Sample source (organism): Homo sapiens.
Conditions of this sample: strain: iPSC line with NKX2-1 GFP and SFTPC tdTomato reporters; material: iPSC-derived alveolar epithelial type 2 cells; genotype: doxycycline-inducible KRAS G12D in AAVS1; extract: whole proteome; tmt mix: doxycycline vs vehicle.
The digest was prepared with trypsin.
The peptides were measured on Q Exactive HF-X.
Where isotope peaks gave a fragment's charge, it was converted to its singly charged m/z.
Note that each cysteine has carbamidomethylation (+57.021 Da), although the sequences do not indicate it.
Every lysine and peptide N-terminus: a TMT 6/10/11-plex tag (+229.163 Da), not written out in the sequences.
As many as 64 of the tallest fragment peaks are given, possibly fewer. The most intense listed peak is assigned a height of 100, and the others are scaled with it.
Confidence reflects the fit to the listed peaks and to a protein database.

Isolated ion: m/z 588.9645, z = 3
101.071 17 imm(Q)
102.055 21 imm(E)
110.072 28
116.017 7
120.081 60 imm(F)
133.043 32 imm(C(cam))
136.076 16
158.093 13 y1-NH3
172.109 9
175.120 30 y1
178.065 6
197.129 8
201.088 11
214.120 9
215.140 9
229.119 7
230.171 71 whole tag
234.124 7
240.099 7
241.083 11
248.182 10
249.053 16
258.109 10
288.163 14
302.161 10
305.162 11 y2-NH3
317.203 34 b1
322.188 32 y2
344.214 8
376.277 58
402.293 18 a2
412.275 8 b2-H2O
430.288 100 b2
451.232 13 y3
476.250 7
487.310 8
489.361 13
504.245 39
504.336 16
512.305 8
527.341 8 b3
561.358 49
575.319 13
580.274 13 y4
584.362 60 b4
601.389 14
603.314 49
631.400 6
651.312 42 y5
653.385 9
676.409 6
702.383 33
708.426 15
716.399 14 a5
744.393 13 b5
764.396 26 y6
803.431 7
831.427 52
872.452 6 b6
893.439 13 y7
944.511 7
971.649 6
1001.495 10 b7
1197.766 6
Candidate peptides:
* SLPGCQEIAEEFR 99%
PTMs: only the fixed ones; Chemical formula: C73[13C]4H122N19[15N]O25S; Calculated monoisotopic mass: 1763.8715 Da; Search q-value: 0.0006; Neutral mass: 1763.872 Da; Order not shown by the fragments: none